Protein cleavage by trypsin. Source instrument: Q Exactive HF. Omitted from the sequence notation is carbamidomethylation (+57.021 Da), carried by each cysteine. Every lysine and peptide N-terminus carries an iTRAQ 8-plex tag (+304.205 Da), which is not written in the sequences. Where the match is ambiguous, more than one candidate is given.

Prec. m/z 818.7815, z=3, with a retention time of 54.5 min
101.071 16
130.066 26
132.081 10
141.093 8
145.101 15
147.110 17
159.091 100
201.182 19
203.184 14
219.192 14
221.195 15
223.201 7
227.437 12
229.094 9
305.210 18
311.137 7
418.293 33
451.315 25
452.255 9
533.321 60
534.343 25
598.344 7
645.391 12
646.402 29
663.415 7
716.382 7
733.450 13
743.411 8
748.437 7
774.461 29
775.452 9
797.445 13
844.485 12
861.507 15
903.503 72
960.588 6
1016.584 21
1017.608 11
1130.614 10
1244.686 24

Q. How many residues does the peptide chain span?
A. 15 amino acid residues.

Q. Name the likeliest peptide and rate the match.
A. IDLQEINNWVQAQM[Oxidation]K (99%)

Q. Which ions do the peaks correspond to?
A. {"101.071": "Imm-Q", "159.091": "Imm-W", "305.210": "tag ion", "418.293": "b1", "451.315": "y1", "533.321": "b2", "598.344": "y2", "646.402": "b3", "733.450": "y4-CH4SO", "774.461": "b4", "797.445": "y4", "861.507": "y5-CH4SO", "903.503": "b5", "1016.584": "b6"}